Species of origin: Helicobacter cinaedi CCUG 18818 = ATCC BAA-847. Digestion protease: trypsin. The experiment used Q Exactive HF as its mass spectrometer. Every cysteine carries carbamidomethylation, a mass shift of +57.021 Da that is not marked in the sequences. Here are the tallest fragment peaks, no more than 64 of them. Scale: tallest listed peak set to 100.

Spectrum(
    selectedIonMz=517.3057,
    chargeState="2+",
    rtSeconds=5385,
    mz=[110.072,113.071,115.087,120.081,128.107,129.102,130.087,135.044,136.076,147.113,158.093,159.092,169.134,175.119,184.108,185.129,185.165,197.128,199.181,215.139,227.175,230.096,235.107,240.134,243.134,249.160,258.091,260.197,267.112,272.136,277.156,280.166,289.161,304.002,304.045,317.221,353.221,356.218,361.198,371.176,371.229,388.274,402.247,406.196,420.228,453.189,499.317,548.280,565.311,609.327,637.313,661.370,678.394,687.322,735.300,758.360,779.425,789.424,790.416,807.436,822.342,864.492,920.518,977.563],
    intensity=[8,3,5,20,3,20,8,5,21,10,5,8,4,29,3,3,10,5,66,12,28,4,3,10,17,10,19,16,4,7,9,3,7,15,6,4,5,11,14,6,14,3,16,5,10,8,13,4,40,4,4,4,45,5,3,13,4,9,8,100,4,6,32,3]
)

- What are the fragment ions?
  175.119 y1 +R | 289.161 y2 +N | 402.247 y3 +L | 565.311 y4 +Y | 678.394 y5 +L | 807.436 y6 +E | 920.518 y7 +L | 227.175 b2 +IL | 356.218 b3 +E | 158.093 y1-NH3 | 272.136 y2-NH3 | 548.280 y4-NH3 | 661.370 y5-NH3 | 789.424 y6-H2O | 790.416 y6-NH3 | 199.181 a2 | 215.139 internal LE-CO | 243.134 internal LE | 249.160 internal LY-CO | 277.156 internal LY | 406.196 internal ELY | 136.076 imm Y

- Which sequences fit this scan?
  ILELYLNR
Posterior probability: 0.99
Other possibilities: none found

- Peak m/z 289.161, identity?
  The ion y2 gives the peak at m/z 289.161; it corresponds to the last 2 residues (NR), charge 1+.

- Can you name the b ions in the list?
  b2 and b3.